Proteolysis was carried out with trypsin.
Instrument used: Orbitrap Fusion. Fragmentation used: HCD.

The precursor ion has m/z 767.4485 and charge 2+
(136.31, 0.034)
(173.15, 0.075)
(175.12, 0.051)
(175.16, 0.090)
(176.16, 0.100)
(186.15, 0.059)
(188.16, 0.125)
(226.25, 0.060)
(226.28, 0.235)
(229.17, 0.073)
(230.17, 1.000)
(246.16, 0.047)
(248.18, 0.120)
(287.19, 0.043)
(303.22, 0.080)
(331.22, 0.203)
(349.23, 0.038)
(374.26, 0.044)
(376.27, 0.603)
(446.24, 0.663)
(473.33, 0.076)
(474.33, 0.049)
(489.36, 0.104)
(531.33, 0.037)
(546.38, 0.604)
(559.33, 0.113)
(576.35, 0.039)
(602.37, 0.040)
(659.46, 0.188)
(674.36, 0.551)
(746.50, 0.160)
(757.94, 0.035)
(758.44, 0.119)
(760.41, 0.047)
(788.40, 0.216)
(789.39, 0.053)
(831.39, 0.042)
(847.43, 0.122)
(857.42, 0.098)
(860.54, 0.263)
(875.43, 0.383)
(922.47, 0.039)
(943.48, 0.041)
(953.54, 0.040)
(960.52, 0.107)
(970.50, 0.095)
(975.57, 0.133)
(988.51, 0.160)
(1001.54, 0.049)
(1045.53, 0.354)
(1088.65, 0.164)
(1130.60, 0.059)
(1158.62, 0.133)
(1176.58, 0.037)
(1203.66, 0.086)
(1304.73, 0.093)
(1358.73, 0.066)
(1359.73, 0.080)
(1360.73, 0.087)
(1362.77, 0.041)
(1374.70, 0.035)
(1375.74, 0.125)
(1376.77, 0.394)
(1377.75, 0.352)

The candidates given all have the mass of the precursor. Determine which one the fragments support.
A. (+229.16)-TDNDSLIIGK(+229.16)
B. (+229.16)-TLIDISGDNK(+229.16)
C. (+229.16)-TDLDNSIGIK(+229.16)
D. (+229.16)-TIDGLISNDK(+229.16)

(+229.16)-TDLDNSIGIK(+229.16), listed as C. Tally of matched b and y ions: 10 for A, 4 for B, 18 for C and 6 for D.

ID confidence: 0.99
Matched peaks:
whole tag 230.17
a1 303.22
b1 331.22
y1 376.27
b2 446.24
y2 489.36
a3 531.33
y3 546.38
b3 559.33
y4 659.46
b4 674.36
y5 746.50
parent-18^2 758.44
b5 788.40
a6 847.43
b6-18 857.42
y6 860.54
b6 875.43
a7 960.52
b7-18 970.50
y7 975.57
b7 988.51
b8 1045.53
y8 1088.65
b9 1158.62
y9 1203.66